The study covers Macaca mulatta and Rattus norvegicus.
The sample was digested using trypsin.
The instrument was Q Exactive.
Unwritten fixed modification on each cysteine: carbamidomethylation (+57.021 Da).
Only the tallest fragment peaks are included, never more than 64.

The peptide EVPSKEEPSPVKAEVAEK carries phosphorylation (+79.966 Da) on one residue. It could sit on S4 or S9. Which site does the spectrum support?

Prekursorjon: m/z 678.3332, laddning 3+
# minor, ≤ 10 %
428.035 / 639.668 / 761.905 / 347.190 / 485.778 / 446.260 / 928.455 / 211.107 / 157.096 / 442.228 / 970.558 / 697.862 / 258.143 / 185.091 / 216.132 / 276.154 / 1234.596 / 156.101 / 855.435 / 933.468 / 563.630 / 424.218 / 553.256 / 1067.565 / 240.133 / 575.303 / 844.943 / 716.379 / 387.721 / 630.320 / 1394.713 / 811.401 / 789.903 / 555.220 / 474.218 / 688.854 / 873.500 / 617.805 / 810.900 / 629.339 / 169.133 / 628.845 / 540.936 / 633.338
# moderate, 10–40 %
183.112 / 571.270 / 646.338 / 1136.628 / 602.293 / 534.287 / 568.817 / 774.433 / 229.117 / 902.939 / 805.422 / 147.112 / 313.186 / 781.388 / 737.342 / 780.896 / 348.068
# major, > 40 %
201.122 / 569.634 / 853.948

The ion evidence from y11++ at 617.805, y14++ at 810.900 and y11 at 1234.596 matches a modified S9 and not a modification on S4. The modification sits at S9, so the peptide is EVPSKEEPS(ph)PVKAEVAEK.

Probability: 99%
Marked peaks: 147.112 -> y1; 157.096 -> internal-PS-CO; 185.091 -> internal-PS; 201.122 -> a2; 211.107 -> b2-H2O; 216.132 -> internal-SK; 229.117 -> b2; 258.143 -> y2-H2O; 276.154 -> y2; 313.186 -> internal-PSK; 347.190 -> y3; 387.721 -> y7++; 442.228 -> internal-PSKE; 446.260 -> y4; 474.218 -> internal-SKEE; 485.778 -> y9++; 568.817 -> y11-H3PO4++; 571.270 -> internal-PSKEE; 575.303 -> y5; 602.293 -> y16+++; 617.805 -> y11++; 633.338 -> y12-H3PO4++; 646.338 -> y6; 697.862 -> y13-H3PO4++; 761.905 -> y14-H3PO4++; 774.433 -> y7; 805.422 -> y15-H3PO4++; 810.900 -> y14++; 811.401 -> y14++ iso1; 853.948 -> y16-H3PO4++; 873.500 -> y8; 902.939 -> y16++; 970.558 -> y9; 1136.628 -> y11-H3PO4; 1234.596 -> y11; 1394.713 -> y13-H3PO4